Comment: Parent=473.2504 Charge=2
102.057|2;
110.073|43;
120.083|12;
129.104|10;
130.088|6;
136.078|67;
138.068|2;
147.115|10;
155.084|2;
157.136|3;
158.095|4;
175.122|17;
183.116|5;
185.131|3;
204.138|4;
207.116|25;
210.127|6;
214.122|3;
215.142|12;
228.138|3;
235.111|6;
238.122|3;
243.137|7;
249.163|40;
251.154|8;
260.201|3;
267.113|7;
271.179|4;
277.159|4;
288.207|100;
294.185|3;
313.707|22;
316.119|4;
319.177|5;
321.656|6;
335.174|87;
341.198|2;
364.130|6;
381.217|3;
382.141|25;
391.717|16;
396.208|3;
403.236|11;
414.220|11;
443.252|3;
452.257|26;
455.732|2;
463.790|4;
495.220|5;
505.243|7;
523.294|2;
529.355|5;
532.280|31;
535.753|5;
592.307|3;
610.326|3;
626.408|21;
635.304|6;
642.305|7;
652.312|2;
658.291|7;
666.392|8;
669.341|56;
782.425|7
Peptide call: YLHEDLR
Probability correct: 99%
PTMs: none | Theoretical neutral mass: 944.4716 Da | Mass error: +15.5 ppm | Bonds covered: 6 of 6 | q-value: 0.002 | Observed mass: 944.486 Da | Cleavage: one end was not made by the enzyme | Order taken from the database: none
Ions assigned: 102.06 = immonium E, 110.07 = immonium H, 136.08 = immonium Y, 158.10 = y1-NH3, 175.12 = y1, 249.16 = a2, 251.15 = internal LH, 267.11 = internal HE, 271.18 = y2-NH3, 277.16 = b2, 288.21 = y2, 335.17 = y5²⁺, 364.13 = internal HED-H2O, 382.14 = internal HED, 391.72 = y6²⁺, 396.21 = b3-H2O, 403.24 = y3, 414.22 = b3, 532.28 = y4, 652.31 = y5-NH3, 658.29 = b5, 669.34 = y5, 782.43 = y6

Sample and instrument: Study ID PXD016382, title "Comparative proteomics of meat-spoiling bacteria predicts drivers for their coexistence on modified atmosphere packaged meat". Experimental condition: material: bacterial cells; medium: meat simulation medium; time: exponential growth phase. The digesting enzyme was trypsin. The fragmentation method was HCD, and the measurements were made on Q Exactive HF-X.